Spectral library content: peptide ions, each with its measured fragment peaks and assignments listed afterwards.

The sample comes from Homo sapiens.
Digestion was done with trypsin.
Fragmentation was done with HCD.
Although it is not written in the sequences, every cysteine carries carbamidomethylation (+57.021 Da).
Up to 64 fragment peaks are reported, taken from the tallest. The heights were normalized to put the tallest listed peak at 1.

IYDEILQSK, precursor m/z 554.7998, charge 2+
<pre>
101.071; 0.054 Imm-Q
102.055; 0.040 Imm-E
104.053; 0.078
110.072; 0.085
120.081; 0.364
129.066; 0.027
129.102; 0.123 y1-H2O
130.066; 0.022
130.086; 0.075 y1-NH3
136.076; 0.986 Imm-Y
137.116; 0.077
143.118; 0.026
147.113; 0.097 y1
155.127; 0.049
157.134; 0.084
159.092; 0.065
173.128; 0.033
175.119; 0.022
185.129; 0.067
187.144; 0.071
191.118; 0.028
201.123; 0.030
207.114; 0.022
215.140; 0.033
216.098; 0.052 int. QS
216.135; 0.052 y2-H2O
217.083; 0.022 int. DE-CO
217.137; 0.139
234.145; 0.216 y2
235.107; 0.105
239.115; 0.026
242.150; 0.089 int. LQ
245.077; 0.180 int. DE
249.160; 1.000 a2
267.149; 0.026
277.154; 0.140 b2
279.097; 0.083 int. YD
307.116; 0.050
344.192; 0.119 y3-H2O
345.176; 0.150 y3-NH3
355.236; 0.023 int. ILQ
358.161; 0.264 int. DEI
362.204; 0.181 y3
392.182; 0.081 b3
408.140; 0.125 int. YDE
471.243; 0.119 int. DEIL
475.288; 0.252 y4
490.285; 0.026
521.223; 0.082 b4
580.270; 0.021
588.376; 0.126 y5
627.416; 0.026
634.310; 0.074 b5
649.318; 0.114
651.311; 0.031
666.407; 0.024
700.382; 0.025 y6-NH3
717.413; 0.151 y6
762.400; 0.075
814.434; 0.031 y7-H2O
815.423; 0.032
832.441; 0.845 y7
834.432; 0.081
995.503; 0.406 y8
</pre>
Estimated confidence: firm

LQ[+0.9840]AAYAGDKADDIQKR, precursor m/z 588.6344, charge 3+
<pre>
129.102; 0.561
136.075; 0.871 Imm-Y
147.113; 0.074
175.119; 0.322 y1
197.128; 0.058
201.086; 0.061 int. Q[+0.9840]A
207.112; 0.202 int. AY-CO
215.138; 1.000 a2
226.118; 0.073
235.107; 0.221 int. AY
237.123; 0.060
240.134; 0.048
243.133; 0.880 b2
265.118; 0.071
272.124; 0.116 int. Q[+0.9840]AA
283.139; 0.064
290.113; 0.366
303.213; 0.083 y2
306.144; 0.327 int. AAY
308.123; 0.087
314.170; 0.259 b3
372.186; 0.075 int. AGDK
377.181; 0.055 int. AAYA
378.715; 0.094
389.182; 0.053
407.155; 0.100 int. YAGD
417.177; 0.055
431.272; 0.139 y3
460.568; 0.050
487.274; 0.204 y8 2+
500.252; 0.054
514.299; 0.052
544.355; 0.397 y4
544.786; 0.070 y9 2+
557.331; 0.051
564.289; 0.055 y10-H2O 2+
566.334; 0.270
573.297; 0.318 y10 2+
579.323; 0.072
608.816; 0.591 y11 2+
628.329; 0.068
659.380; 0.377 y5
690.347; 0.646 y12 2+
702.322; 0.088
718.384; 0.050
725.866; 0.379 y13 2+
738.415; 0.072
752.378; 0.060 y14-H2O 2+
755.374; 0.065
756.423; 0.727
761.384; 0.679 y14 2+
774.409; 0.352 y6
816.901; 0.112 y15-H2O 2+
825.904; 0.198 y15 2+
835.375; 0.073
845.445; 0.683 y7
948.461; 0.160
973.541; 0.330 y8
978.420; 0.048
1047.520; 0.066
1088.565; 0.133 y9
1145.589; 0.483 y10
1216.625; 0.281 y11
1379.678; 0.072 y12
</pre>
Estimated confidence: firm